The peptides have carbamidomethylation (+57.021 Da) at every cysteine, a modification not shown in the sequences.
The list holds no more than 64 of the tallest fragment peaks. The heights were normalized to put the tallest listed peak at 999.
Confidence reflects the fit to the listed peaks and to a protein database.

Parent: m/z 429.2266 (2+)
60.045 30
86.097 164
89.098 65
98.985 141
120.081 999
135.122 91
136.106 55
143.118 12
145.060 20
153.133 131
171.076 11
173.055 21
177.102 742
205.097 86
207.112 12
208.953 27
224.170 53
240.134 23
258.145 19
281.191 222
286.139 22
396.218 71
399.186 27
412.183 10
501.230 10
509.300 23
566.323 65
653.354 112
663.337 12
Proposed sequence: GFSGLDGAK[+6.0201]
Certainty: 99%
PTMs: a heavy SILAC label on K9 | Formula: C31[13C]6H58N10O13 | Calculated monoisotopic mass: 856.4386 Da | Error: +0.0 ppm | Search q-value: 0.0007 | Measured neutral mass: 856.439 Da | Stretches of unproven order: G1-F2
What each peak is:
y1	153.133
y2	224.170
y3	281.191
y4	396.218
y5	509.300
y6	566.323
y7	653.354
b2	205.097
y1-H2O	135.122
y1-NH3	136.106
a2	177.102
internal SG	145.060
internal DG	173.055
internal SGL-H2O	240.134
internal SGL	258.145
internal GLD	286.139
Imm-S	60.045
Imm-L/I	86.097
Imm-F	120.081

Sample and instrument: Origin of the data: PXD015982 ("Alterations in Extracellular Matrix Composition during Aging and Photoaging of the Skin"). In terms of species, the sample is from Homo sapiens. Sample details: material: skin, hip; extract: cellular fraction (NaCl/CHAPS). Protease: trypsin. Spectrometer: LTQ Orbitrap Velos.